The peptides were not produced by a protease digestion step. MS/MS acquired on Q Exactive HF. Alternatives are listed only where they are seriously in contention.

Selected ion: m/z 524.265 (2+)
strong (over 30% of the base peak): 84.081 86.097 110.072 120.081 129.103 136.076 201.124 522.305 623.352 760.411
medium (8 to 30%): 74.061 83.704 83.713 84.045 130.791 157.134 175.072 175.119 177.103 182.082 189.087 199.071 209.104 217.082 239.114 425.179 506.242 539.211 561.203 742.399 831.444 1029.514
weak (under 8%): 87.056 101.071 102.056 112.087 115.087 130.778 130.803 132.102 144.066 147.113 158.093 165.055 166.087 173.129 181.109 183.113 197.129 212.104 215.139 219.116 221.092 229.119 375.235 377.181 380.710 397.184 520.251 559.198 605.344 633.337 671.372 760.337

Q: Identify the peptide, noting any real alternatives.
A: DTAHTFSLR (confidence 99%)

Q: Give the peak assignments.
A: 74.061 -> imm. T; 86.097 -> imm. L/I; 110.072 -> imm. H; 112.087 -> imm. R-NH3; 120.081 -> imm. F; 158.093 -> y1-NH3; 173.129 -> SL-CO internal; 175.119 -> y1; 181.109 -> AH-CO internal; 183.113 -> SL-H2O internal; 189.087 -> a2; 199.071 -> b2-H2O; 201.124 -> SL internal; 209.104 -> AH internal; 217.082 -> b2; 239.114 -> HT internal; 375.235 -> y3; 380.710 -> y6^2+; 397.184 -> a4; 425.179 -> b4; 522.305 -> y4; 605.344 -> y5-H2O; 623.352 -> y5; 742.399 -> y6-H2O; 760.411 -> y6; 831.444 -> y7

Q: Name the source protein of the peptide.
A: Centrosomal protein of 95 kDa (CEP95, Q96GE4), residues 186 to 194.

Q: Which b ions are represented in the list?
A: b2 and b4.

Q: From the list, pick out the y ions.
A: y1, y3, y4, y5, y6 and y7.

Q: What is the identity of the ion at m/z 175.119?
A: For m/z 175.119, the assignment is y1: the last residue (R), charge 1+.